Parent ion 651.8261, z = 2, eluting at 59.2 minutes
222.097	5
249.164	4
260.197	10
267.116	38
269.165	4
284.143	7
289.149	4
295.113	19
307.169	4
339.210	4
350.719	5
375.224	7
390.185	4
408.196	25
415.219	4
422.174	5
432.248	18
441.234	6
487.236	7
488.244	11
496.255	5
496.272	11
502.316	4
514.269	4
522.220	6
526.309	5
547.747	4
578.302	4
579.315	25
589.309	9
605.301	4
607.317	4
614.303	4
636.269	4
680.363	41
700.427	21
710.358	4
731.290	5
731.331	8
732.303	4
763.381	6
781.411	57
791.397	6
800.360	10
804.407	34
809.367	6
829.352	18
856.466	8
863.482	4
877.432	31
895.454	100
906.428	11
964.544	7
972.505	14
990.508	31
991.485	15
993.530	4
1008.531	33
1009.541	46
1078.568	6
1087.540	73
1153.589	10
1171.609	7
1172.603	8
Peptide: MYLNTTFGDLK
Reliability: 99%
Mods: none | Theoretical neutral mass: 1301.6326 Da | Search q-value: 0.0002 | Neutral mass: 1301.638 Da
Annotation: 260.197 is y2, 375.224 is y3, 432.248 is y4, 579.315 is y5, 680.363 is y6, 781.411 is y7, 895.454 is y8, 1008.531 is y9, 1171.609 is y10, 295.113 is b2, 408.196 is b3, 415.219 is y4-NH3, 496.255 is y9-NH3++, 1153.589 is y10-H2O, 390.185 is b3-H2O, 267.116 is a2, 1172.603 is y10 isotope

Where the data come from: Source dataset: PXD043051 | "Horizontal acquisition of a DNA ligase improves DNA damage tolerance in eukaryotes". This one is from Adineta vaga. Conditions of this sample: material: whole animal soluble protein extract. The peptides come from proteins digested with trypsin. Instrument of acquisition: timsTOF Pro.